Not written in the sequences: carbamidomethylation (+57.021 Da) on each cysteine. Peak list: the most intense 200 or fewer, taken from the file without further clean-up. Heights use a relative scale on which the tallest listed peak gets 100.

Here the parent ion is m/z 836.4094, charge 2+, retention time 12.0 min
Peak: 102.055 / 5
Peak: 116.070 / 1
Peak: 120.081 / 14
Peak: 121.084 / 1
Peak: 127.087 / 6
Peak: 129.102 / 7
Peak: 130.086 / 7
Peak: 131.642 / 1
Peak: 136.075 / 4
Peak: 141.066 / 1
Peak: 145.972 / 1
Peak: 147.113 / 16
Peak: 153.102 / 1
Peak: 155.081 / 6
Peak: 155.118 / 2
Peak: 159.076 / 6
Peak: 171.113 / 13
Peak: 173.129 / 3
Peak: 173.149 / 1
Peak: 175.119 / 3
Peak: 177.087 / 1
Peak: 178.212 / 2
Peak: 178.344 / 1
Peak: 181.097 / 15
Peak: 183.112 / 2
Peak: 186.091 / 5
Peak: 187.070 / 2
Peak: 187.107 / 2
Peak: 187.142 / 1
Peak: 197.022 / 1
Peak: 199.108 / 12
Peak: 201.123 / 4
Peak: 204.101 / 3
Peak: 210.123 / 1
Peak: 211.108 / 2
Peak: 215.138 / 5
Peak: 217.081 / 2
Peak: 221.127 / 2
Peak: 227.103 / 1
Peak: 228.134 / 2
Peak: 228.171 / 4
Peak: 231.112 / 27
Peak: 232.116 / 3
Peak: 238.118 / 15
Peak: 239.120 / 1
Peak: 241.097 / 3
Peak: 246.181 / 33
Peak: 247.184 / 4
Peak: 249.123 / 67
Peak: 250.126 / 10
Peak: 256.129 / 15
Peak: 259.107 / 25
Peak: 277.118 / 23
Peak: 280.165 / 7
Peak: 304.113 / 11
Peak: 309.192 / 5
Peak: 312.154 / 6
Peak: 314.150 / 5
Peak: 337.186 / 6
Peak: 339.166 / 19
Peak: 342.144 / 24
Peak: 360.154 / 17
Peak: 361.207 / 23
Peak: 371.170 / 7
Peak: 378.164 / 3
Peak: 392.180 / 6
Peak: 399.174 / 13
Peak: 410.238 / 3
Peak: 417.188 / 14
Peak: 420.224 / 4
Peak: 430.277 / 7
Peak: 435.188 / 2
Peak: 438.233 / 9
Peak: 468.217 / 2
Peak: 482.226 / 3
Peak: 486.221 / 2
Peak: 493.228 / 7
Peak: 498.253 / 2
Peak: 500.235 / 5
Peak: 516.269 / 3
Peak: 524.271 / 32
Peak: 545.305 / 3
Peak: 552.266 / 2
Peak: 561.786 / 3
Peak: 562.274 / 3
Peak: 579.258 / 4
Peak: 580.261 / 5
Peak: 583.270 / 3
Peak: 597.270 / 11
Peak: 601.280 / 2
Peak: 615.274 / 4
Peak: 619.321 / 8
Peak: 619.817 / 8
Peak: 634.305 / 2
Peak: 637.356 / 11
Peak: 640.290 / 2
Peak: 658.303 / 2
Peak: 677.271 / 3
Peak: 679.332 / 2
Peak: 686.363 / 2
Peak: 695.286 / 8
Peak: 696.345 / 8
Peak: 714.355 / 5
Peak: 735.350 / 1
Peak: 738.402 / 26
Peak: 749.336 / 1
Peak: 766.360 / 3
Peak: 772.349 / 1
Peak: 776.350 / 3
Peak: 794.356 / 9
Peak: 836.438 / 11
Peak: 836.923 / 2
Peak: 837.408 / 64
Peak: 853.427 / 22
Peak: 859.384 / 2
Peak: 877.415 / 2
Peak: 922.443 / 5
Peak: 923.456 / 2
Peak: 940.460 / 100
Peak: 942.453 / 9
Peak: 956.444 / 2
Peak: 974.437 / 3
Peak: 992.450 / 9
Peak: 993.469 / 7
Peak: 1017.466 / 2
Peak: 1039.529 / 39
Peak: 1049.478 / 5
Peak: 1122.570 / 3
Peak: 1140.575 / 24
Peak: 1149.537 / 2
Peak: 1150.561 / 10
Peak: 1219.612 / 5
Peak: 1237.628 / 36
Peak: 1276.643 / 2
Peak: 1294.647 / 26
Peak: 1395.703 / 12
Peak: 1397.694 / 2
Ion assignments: 940.460 is y8+, 249.123 is a2+, 1039.529 is y9+, 1237.628 is y11+, 246.181 is y2+, 524.271 is y4+, 738.402 is y6+, 1294.647 is y12+, 259.107 is b2-H2O+, 1140.575 is y10+, 361.207 is y3+, 277.118 is b2+, 853.427 is y7+, 360.154 is b3-H2O+, 147.113 is y1+, 256.129 is internal TGP, 238.118 is internal TGP-H2O, 181.097 is internal PT-H2O, 120.081 is Imm-F, 171.113 is internal PT-CO, 199.108 is internal PT, 1395.703 is y13+, 637.356 is y5+, 304.113 is internal SDT, 250.126 is a2+ isotope, 619.321 is y11++, 130.086 is y1-NH3+, 129.102 is y1-H2O+, 493.228 is internal DTLY, 127.087 is internal GP-CO, 392.180 is internal LYD, 155.081 is internal GP, 159.076 is internal TG, 500.235 is internal PTVSD, 102.055 is a1+, 215.138 is internal TL, 922.443 is y8-H2O+, 1219.612 is y11-H2O+, 136.075 is Imm-Y, 228.171 is y2-H2O+, 247.184 is y2+ isotope, 615.274 is b6-H2O+, 201.123 is internal TV, 561.786 is y10-H2O++, 378.164 is b3+, 1122.570 is y10-H2O+, 173.129 is internal TV-CO, 562.274 is y10-NH3++, 187.107 is internal VS, 435.188 is b4+, 601.280 is internal PTVSDT, 183.112 is internal TV-H2O, 1276.643 is y12-H2O+, 217.081 is internal DT, 141.066 is internal TG-H2O, 239.120 is internal TGP-H2O isotope, 187.142 is internal TL-CO, 121.084 is Imm-F isotope
Best match: EFTGPTVSDTLYDVK - 0.99
Elemental formula: C75H114N16O27 | Precursor error: +0.2 ppm | Explained intensity: 64% | Backbone bonds with an ion: 13 of 14 | Neutral mass: 1670.804 Da

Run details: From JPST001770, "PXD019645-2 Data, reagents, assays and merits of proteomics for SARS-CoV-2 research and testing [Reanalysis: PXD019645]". For digestion, trypsin was used. The experiment used Orbitrap Fusion Lumos as its mass spectrometer.